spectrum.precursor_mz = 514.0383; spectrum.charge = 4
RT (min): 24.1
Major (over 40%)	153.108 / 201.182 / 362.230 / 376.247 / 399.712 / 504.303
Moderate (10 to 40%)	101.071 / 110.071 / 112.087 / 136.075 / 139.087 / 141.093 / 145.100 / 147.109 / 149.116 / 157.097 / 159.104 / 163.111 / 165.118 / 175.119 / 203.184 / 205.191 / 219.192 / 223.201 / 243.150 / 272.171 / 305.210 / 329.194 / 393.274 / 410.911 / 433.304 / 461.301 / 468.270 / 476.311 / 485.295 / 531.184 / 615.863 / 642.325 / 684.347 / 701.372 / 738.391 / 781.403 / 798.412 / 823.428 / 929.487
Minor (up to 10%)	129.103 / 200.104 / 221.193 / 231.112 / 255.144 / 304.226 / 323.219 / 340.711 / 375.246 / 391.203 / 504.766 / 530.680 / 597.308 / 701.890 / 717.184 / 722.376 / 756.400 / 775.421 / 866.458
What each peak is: y1 175.119 | y2 272.171 | y4 485.295 | y4^2 243.150 | y6 701.372 | y7 798.412 | y7^2 399.712 | y8^2 615.863 | y8^3 410.911 | y10^2 701.890 | y10^3 468.270 | y11^2 775.421 | b1 376.247 | b2 504.303 | b5 823.428 | y2-17 255.144 | y5-17 597.308 | y6-17 684.347 | y7-17 781.403 | y7-17^2 391.203 | a2 476.311 | Imm-Q 101.071 | Imm-R-17 112.087 | intact tag 305.210
Assignment: [iTRAQ8plex]-AQFGDK[iTRAQ8plex]PSEGRPR (99%)
Chemical formula: C75[13C]14H145N27[15N]2O26
Calculated monoisotopic mass: 2052.1326 Da
Precursor error: -4.1 ppm
Share of listed intensity explained: 45%
Backbone bonds with an ion: 9 of 12
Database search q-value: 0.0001
Order not fixed by the main ion series: G4-D5, S8-E9, G10-R11

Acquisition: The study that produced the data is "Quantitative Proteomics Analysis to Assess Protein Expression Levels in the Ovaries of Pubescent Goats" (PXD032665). The sample was obtained from Capra hircus. Digestion protease: trypsin. What were the spectra measured on? Q Exactive HF.